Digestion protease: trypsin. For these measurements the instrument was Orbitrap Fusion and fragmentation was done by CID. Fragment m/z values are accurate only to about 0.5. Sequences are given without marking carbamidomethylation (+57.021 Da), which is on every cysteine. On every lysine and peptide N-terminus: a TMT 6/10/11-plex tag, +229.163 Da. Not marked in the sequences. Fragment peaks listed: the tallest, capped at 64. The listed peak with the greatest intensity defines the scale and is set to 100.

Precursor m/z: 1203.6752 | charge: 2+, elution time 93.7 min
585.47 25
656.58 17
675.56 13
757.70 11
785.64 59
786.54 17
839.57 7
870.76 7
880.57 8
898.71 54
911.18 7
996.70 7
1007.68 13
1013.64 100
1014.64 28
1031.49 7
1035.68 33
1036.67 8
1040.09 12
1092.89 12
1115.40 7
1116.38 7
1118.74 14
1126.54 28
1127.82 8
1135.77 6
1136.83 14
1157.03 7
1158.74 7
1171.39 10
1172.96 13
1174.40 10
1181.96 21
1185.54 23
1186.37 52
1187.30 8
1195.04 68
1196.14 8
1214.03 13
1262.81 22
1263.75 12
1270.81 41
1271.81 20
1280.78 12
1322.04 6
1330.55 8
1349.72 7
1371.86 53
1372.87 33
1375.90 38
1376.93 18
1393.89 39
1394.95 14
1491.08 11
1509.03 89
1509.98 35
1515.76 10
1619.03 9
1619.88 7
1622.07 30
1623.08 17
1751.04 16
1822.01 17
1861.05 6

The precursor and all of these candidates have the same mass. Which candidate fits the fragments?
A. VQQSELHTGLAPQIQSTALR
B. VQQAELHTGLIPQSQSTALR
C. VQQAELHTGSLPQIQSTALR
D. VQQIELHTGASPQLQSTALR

Answer C: VQQAELHTGSLPQIQSTALR. How many b and y ions does each candidate match? 9 for A, 16 for B, 22 for C and 10 for D.

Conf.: 99%
Assigned peaks: 675.56 y6, 1013.64 y9, 1126.54 y10, 1214.03 y11, 1270.81 y12, 1371.86 y13, 1509.03 y14, 1622.07 y15, 1751.04 y16, 1822.01 y17, 585.47 b3, 656.58 b4, 785.64 b5, 898.71 b6, 1035.68 b7, 1136.83 b8, 1280.78 b10, 1393.89 b11, 1491.08 b12, 1619.03 b13, 996.70 y9-NH3, 880.57 b6-H2O, 1118.74 b8-H2O, 1262.81 b10-H2O, 1375.90 b11-H2O, 757.70 a5, 870.76 a6, 1007.68 a7, 1195.04 p-H2O^2, 786.54 b5 13C, 1014.64 y9 13C, 1036.67 b7 13C, 1271.81 y12 13C, 1372.87 y13 13C, 1394.95 b11 13C, 1509.98 y14 13C, 1619.88 b13 13C, 1623.08 y15 13C